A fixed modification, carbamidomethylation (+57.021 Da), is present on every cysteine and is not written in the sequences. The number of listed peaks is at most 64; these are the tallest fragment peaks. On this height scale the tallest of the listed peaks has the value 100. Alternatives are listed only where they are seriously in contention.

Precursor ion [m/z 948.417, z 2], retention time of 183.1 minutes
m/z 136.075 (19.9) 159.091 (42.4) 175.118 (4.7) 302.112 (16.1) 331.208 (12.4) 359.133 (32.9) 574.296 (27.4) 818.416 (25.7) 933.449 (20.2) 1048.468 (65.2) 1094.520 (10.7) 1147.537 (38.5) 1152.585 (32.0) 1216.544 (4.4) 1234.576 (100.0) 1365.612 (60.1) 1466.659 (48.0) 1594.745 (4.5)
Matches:
* WDGATMSVDDMINEGVR (99%)
Molecular formula: C78H122N22O29S2; Backbone bonds with an ion: 12 of 16; Source protein: Fumarate hydratase class I (PP_0897, Q88PF3); Location: 84-100; Observed mass: 1894.819 Da; Order not shown by the fragments: W1-D2, M11-I12, N13-E14, G15-V16
Interpreted peaks:
imm(W)	159.091
y1	175.118
b2	302.112
y3	331.208
b3	359.133
y5	574.296
y7	818.416
y8	933.449
y9	1048.468
y10	1147.537
y11-18	1216.544
y11	1234.576
y12	1365.612
y13	1466.659
y15	1594.745

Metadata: Taxon: Pseudomonas putida KT2440. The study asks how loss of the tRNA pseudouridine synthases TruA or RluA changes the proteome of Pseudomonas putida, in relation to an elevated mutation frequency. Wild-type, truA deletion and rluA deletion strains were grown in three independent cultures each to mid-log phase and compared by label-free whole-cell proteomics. Protein cleavage by trypsin. Mass spectrometer used: LTQ Orbitrap XL.